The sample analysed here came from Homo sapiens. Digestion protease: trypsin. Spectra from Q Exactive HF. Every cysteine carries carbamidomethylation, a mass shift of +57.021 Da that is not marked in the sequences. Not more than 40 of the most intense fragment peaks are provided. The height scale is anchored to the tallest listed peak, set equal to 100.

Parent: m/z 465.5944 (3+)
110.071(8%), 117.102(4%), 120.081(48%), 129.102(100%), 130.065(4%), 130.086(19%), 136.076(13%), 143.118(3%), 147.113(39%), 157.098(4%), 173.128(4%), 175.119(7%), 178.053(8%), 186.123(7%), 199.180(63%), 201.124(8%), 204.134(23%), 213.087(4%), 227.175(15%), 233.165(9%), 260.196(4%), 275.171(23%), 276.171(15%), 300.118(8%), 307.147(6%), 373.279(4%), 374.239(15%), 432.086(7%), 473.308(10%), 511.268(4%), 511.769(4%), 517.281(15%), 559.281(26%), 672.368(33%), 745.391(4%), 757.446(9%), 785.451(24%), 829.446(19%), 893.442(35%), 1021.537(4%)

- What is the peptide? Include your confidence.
  LLFKGSEM(ox)VVAGK
Confidence in the match: very high

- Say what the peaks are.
  y1-H2O+ at 129.102 | a2+ at 199.180 | imm F at 120.081 | y1+ at 147.113 | y9+ at 893.442 | y3+ at 275.171 | y2+ at 204.134 | y1-NH3+ at 130.086 | b3+ at 374.239 | int FK at 276.171 | b2+ at 227.175 | y5+ at 473.308 | y2-H2O+ at 186.123 | b9++ isotope at 511.769 | b9++ at 511.268 | b9+ at 1021.537

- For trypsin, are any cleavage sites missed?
  Uncut after K4; total 1.

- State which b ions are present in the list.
  b2, b3 and b9.

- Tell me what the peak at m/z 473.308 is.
  The ion observed at m/z 473.308 is y5+. It represents the last 5 residues (VVAGK), charge 1+.